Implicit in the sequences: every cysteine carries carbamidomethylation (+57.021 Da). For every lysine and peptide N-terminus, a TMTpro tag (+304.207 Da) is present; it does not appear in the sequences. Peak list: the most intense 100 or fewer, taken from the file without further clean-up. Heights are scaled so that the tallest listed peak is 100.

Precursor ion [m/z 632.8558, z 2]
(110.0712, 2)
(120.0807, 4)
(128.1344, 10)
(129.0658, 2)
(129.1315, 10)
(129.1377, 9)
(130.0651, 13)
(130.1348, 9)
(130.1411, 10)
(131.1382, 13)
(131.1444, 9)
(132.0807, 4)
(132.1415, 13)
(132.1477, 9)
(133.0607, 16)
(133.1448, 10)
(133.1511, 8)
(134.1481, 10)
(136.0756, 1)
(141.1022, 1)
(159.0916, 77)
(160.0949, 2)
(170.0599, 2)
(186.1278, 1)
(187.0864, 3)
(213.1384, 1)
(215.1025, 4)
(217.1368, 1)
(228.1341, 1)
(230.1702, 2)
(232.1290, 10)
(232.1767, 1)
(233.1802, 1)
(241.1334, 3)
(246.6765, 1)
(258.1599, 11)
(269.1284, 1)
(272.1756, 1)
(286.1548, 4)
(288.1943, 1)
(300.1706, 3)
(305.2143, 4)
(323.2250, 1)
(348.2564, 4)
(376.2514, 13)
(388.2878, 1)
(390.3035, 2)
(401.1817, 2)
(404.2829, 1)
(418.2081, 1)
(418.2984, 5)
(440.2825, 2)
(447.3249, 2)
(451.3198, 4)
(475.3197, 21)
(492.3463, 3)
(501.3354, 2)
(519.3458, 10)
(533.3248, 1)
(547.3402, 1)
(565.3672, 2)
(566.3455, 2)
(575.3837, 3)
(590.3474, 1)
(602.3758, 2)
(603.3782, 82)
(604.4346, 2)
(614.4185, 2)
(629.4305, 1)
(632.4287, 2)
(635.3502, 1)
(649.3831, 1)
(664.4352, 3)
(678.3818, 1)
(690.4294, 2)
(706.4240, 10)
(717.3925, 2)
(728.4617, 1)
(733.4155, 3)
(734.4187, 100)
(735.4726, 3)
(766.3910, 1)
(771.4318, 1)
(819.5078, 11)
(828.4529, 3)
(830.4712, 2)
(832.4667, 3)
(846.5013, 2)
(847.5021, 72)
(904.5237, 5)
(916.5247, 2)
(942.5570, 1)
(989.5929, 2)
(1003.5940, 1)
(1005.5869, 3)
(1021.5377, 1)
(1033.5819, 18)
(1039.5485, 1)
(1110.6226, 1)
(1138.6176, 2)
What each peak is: y2+ (232.1290), y3+ (418.2081), b1+ (376.2514), b2+ (475.3197), b3+ (603.3782), b4+ (734.4187), b5+ (847.5021), b6+ (1033.5819), y2-NH3+ (215.1025), y3-NH3+ (401.1817), b4-NH3+ (717.3925), b5-NH3+ (830.4712), a1+ (348.2564), a2+ (447.3249), a3+ (575.3837), a4+ (706.4240), a5+ (819.5078), a6+ (1005.5869), internal VQ (228.1341), internal WV-CO (258.1599), internal LW-CO (272.1756), internal WV (286.1548), internal LW (300.1706), imm W (159.0916), cleaved tag (305.2143), reporter (128.1344), reporter (129.1315), reporter (129.1377), reporter (130.1348), reporter (130.1411), reporter (131.1382), reporter (131.1444), reporter (132.1415), reporter (132.1477), reporter (133.1448), reporter (133.1511), reporter (134.1481), imm W isotope (160.0949)
Best match: AVQMLWVN 98%
Modifications: only the fixed ones | Precursor mass error: +0.0 ppm | Share of listed intensity explained: 80% | Bonds covered: 6 of 7 | Peptide ends: one end was not made by the enzyme | Residues whose order the peaks leave open: V7-N8

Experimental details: Origin (species): Rattus norvegicus. Experimental condition: material: hippocampus; time: aged (70 weeks old at start); tmt mix: ethanol gavage and water gavage rats; fraction: 14. The sample was digested using trypsin. Recorded on Q Exactive HF.